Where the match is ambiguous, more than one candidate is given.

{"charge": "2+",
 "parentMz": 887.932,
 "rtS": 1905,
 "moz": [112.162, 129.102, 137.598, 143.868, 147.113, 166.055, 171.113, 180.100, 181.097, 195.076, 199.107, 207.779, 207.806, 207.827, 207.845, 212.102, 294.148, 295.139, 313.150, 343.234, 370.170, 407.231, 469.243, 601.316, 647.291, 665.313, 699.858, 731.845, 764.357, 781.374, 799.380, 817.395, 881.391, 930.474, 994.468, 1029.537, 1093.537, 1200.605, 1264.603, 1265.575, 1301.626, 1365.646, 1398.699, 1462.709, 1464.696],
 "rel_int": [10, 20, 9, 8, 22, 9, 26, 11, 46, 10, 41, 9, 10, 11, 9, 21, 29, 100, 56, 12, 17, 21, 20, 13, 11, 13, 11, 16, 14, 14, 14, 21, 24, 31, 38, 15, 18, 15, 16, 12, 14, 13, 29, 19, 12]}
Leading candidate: PTNPTGNVITDEELM[+15.9949]K
Reliability: 99%
Not ruled out: -
Modified residues: oxidation on M15
Molecular formula: C74H123N19O29S
Bonds covered: 11 of 15
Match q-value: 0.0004
Observed mass: 1773.849 Da
Marked peaks: 129.102 y1-H2O, 147.113 y1, 171.113 a2, 181.097 b2-H2O, 199.107 b2, 212.102 int(NP), 294.148 y2, 295.139 b3-H2O, 313.150 b3, 343.234 y3-CH4SO, 370.170 int(NPTG), 407.231 y3, 601.316 y5-CH4SO, 665.313 y5, 699.858 y13-CH4SO²⁺, 731.845 y13²⁺, 764.357 b8-NH3, 781.374 b8, 817.395 y7-CH4SO, 881.391 y7, 930.474 y8-CH4SO, 994.468 y8, 1029.537 y9-CH4SO, 1093.537 y9, 1200.605 y11-CH4SO, 1264.603 y11, 1365.646 y12, 1398.699 y13-CH4SO, 1462.709 y13, 1464.696 b14-NH3

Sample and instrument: Proteolytic enzyme: trypsin. How were the spectra acquired? On Q Exactive, using HCD.